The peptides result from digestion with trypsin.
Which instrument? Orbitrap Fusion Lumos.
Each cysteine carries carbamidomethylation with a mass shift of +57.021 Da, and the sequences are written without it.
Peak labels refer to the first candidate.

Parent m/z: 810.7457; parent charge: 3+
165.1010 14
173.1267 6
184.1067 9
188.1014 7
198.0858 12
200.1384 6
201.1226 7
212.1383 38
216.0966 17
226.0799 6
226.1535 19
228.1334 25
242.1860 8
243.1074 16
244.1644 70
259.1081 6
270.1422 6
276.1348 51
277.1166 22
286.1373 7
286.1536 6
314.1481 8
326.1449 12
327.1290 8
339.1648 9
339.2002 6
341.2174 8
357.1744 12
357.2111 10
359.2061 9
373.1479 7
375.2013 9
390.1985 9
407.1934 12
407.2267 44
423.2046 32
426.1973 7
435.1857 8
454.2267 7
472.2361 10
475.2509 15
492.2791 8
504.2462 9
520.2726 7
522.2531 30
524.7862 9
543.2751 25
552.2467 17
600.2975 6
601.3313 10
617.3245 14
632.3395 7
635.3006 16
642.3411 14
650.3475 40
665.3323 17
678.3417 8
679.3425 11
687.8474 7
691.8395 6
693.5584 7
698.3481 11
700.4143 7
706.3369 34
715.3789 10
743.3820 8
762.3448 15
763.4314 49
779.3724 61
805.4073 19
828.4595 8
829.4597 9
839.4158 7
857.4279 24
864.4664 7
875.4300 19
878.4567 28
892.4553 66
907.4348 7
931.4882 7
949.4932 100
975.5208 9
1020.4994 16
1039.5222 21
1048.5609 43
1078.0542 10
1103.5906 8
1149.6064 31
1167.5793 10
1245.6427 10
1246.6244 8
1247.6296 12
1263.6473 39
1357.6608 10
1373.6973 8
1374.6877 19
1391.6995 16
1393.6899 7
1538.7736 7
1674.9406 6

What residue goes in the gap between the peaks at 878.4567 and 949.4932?
Observed 71.0365, residue mass 71.0371, matched to alanine (A).

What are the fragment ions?
173.1267: int. TV-CO
188.1014: int. NT-CO
198.0858: int. NT-H2O
200.1384: int. LN-CO
201.1226: int. TV
212.1383: b2-CH4SO
216.0966: int. NT
226.1535: y2-H2O
228.1334: int. LN
242.1860: int. LK
243.1074: int. QN
244.1644: y2
259.1081: b2-NH3
276.1348: b2
277.1166: int. FE
286.1373: int. VAD
339.1648: int. ELN-H2O
341.2174: int. LNL
357.1744: int. ELN
357.2111: int. DLK
359.2061: b3-CH4SO
375.2013: int. NLF
390.1985: int. FEL
407.1934: int. KDY
407.2267: y3
423.2046: b3
472.2361: int. DLKD
475.2509: y8++
504.2462: y4-H2O
520.2726: int. LKDY
522.2531: y4
524.7862: y9++
552.2467: b4
601.3313: b5-CH4SO
650.3475: y5
665.3323: b5
687.8474: y12-NH3++
691.8395: b11++
715.3789: b6-CH4SO
762.3448: b6-NH3
763.4314: y6
779.3724: b6
828.4595: b7-CH4SO
829.4597: b7-CH4SO 13C
864.4664: a7
875.4300: b7-NH3
878.4567: y7
892.4553: b7
931.4882: y8-H2O
949.4932: y8
975.5208: b8-CH4SO
1039.5222: b8
1048.5609: y9
1078.0542: y18++
1103.5906: b9-CH4SO
1149.6064: y10
1167.5793: b9
1245.6427: y11-H2O
1246.6244: y11-NH3
1247.6296: y11-NH3 13C
1263.6473: y11
1373.6973: y12-H2O
1374.6877: y12-NH3
1391.6995: y12
1538.7736: y13

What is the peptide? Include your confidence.
M[Oxidation]KFELNLFQNTVADLKDYPK, 99%

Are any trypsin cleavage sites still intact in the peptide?
Missed cleavages: 2; C-terminal to K2 and K16.

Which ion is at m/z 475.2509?
m/z 475.2509, ion y8++, the last 8 residues (ADLKDYPK), charge 2+.

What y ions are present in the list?
y2, y3, y4, y5, y6, y7, y8, y9, y10, y11, y12, y13 and y18.

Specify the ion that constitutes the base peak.
The ion observed at m/z 949.4932 is y8. It represents the last 8 residues (ADLKDYPK), charge 1+.